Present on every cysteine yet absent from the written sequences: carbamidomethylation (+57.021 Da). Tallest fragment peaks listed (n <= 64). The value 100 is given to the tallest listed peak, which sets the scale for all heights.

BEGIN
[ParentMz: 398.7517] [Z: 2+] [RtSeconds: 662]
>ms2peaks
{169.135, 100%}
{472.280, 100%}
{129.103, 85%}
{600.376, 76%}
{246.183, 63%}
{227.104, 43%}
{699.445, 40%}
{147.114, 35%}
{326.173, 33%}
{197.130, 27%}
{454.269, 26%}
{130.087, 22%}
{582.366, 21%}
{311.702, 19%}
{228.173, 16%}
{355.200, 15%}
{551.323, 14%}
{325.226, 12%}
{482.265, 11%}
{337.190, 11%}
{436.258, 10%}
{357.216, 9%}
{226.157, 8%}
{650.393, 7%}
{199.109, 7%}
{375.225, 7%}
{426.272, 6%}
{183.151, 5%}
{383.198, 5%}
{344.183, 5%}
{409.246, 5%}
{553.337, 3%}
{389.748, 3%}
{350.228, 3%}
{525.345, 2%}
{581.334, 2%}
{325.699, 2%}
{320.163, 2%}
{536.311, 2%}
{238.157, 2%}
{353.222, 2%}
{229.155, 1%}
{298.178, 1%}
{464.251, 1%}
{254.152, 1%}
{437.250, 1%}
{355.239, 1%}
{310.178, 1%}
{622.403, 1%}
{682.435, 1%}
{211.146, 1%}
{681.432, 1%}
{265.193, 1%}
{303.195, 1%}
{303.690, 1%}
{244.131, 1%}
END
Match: PVKPEVK (confident)
PTMs: none
Formula: C37H65N9O10
Calculated mass: 795.4854 Da
Explained intensity: 89%
Bond coverage: 6 of 6
From protein: Cysteine and histidine-rich domain-containing protein 1 (CHORDC1, Q9UHD1)
Protein's organism: Homo sapiens
Neutral mass: 795.489 Da
Order not shown by the fragments: none
Marked peaks:
- 147.114: y1
- 246.183: y2
- 375.225: y3
- 472.280: y4
- 600.376: y5
- 699.445: y6
- 350.228: y6(2+)
- 197.130: b2
- 325.226: b3
- 551.323: b5
- 650.393: b6
- 325.699: b6(2+)
- 129.103: y1-H2O
- 130.087: y1-NH3
- 228.173: y2-H2O
- 229.155: y2-NH3
- 357.216: y3-H2O
- 454.269: y4-H2O
- 582.366: y5-H2O
- 681.432: y6-H2O
- 169.135: a2
- 389.748: precursor-H2O(2+)
- 199.109: internal PE-CO
- 226.157: internal KP
- 227.104: internal PE
- 326.173: internal PEV
- 337.190: internal KPE-H2O
- 355.200: internal KPE

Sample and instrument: Species of origin: Homo sapiens. The fragments were produced by HCD.